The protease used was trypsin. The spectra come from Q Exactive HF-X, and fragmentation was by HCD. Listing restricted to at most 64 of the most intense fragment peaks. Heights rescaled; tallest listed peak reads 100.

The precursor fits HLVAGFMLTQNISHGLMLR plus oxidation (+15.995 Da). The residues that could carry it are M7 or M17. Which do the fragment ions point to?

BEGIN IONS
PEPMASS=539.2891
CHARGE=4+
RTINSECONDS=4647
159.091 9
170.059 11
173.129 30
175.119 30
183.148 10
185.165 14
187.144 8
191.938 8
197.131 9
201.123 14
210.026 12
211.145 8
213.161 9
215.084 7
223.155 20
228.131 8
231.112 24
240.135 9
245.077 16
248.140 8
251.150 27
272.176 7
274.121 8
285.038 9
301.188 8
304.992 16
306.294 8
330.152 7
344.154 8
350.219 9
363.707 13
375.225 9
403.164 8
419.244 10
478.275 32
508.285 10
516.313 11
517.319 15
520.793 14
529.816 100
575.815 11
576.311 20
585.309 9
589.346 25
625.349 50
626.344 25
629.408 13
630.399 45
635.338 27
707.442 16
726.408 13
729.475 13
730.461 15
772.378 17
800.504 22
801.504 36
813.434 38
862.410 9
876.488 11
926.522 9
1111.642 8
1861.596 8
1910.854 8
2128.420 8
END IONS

The residue carrying it is M7: HLVAGFM[Oxidation]LTQNISHGLMLR. The ions y(5) at 589.346, b(7) at 772.378 and y(7) at 813.434 fit M7 and not M17.

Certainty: very high
What each peak is: 175.119 y(1); 223.155 a(2); 251.150 b(2); 344.154 int TQN; 350.219 b(3); 363.707 y(6)++; 419.244 y(3); 478.275 b(5); 520.793 y(9)++; 575.815 y(10)-H2O++; 576.311 y(10)-NH3++; 589.346 y(5); 625.349 b(6); 635.338 y(11)++; 726.408 y(6); 772.378 b(7); 813.434 y(7); 926.522 y(8)